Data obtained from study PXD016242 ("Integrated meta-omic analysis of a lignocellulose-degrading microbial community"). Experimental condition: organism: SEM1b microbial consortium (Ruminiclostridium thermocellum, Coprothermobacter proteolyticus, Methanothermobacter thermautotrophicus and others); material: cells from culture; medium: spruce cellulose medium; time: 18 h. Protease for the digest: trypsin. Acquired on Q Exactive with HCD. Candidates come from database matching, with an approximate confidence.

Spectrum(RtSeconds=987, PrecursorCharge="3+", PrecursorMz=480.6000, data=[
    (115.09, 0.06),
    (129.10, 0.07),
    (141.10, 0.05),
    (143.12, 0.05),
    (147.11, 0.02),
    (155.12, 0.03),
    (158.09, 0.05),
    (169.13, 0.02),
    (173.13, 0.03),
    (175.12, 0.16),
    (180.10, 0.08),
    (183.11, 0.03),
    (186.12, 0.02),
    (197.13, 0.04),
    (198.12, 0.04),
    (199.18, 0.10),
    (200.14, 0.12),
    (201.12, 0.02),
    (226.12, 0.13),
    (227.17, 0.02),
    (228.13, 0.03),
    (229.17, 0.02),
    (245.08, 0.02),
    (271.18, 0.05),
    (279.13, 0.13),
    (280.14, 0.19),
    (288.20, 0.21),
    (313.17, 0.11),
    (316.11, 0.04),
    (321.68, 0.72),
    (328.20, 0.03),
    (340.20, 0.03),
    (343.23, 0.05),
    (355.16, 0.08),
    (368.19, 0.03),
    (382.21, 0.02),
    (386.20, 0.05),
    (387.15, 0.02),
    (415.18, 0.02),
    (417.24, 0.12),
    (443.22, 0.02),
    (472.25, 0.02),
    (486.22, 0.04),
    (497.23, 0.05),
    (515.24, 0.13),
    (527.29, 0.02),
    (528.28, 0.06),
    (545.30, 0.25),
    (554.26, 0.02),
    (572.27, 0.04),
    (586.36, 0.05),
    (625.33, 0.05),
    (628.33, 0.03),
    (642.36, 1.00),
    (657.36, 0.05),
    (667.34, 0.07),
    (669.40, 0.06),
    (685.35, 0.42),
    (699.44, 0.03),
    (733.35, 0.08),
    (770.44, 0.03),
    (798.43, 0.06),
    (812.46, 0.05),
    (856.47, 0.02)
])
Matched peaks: y5 at 642.36; y5^2+ at 321.68; b7 at 685.35; y4 at 545.30; y2 at 288.20; y1 at 175.12; b5 at 515.24; b2 at 200.14; y5-17^2+ at 313.17; internal PAE[Carbamidomethyl] at 355.16; b7-18 at 667.34; y4-17 at 528.28; b8 at 798.43; a7 at 657.36; b3 at 271.18; y7 at 812.46; b5-18 at 497.23; y5-17 at 625.33; y1-17 at 158.09; b4 at 386.20; internal ADE at 316.11; a8 at 770.44; b2-17 at 183.11; b4-18 at 368.19; b6 at 628.33; y4-18 at 527.29; internal DE at 245.08; internal DEIG at 415.18; internal AADE at 387.15
Candidate: KAADEIGIPAE[Carbamidomethyl]LR
Chance of being right: 50%
Not ruled out: other, probability 50%
Precursor neutral mass: 1438.778 Da